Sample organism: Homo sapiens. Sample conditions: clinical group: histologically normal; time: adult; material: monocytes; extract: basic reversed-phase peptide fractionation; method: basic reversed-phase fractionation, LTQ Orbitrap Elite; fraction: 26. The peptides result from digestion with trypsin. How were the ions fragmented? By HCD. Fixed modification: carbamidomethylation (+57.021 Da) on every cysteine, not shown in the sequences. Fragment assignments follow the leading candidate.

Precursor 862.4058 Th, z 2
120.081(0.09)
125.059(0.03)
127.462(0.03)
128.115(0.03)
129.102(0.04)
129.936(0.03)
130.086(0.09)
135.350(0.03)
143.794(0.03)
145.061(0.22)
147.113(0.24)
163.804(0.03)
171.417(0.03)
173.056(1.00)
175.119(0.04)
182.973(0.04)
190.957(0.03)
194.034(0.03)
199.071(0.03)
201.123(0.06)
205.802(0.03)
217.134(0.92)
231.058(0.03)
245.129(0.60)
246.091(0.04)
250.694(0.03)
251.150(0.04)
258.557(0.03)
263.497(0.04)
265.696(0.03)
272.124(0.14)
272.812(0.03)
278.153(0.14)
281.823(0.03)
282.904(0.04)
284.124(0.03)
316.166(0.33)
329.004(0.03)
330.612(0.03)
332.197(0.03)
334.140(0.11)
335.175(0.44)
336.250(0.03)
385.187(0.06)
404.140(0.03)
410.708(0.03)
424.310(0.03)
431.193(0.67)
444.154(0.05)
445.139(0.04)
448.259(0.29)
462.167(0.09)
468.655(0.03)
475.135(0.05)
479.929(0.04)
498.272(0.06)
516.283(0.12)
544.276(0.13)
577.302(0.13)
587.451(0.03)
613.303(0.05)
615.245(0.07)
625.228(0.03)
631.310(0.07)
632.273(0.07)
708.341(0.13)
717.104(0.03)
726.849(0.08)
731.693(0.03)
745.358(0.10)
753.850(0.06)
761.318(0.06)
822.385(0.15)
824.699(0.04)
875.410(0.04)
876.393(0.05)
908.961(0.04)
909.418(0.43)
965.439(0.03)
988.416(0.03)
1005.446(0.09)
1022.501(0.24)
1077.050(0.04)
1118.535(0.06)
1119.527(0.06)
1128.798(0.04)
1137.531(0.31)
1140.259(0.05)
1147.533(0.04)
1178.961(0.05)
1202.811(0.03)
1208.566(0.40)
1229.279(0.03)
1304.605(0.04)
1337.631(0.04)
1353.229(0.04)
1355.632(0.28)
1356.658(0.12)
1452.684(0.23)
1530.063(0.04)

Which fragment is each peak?
- 147.113: y1 +K
- 278.153: y2 +M
- 335.175: y3 +G
- 448.259: y4 +I
- 577.302: y5 +E
- 708.341: y6 +M
- 822.385: y7 +N
- 909.418: y8 +S
- 1022.501: y9 +L
- 1137.531: y10 +D
- 1208.566: y11 +A
- 1355.632: y12 +F
- 1452.684: y13 +P
- 726.849: y13++
- 173.056: b1 +[Carbamyl]-E
- 272.124: b2 +V
- 129.102: y1-H2O
- 130.086: y1-NH3
- 1119.527: y10-H2O
- 1337.631: y12-H2O
- 145.061: a1
- 201.123: int(LS)
- 217.134: int(PF-CO)
- 245.129: int(PF)
- 246.091: int(NM)
- 316.166: int(PFA)
- 334.140: int(FAD)
- 431.193: int(PFAD)
- 462.167: int(SNME)
- 544.276: int(PFADL)
- 631.310: int(PFADLS)
- 120.081: Imm-F

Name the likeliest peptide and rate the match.
1. [Carbamyl]-EVPFADLSNMEIGMK, 0.99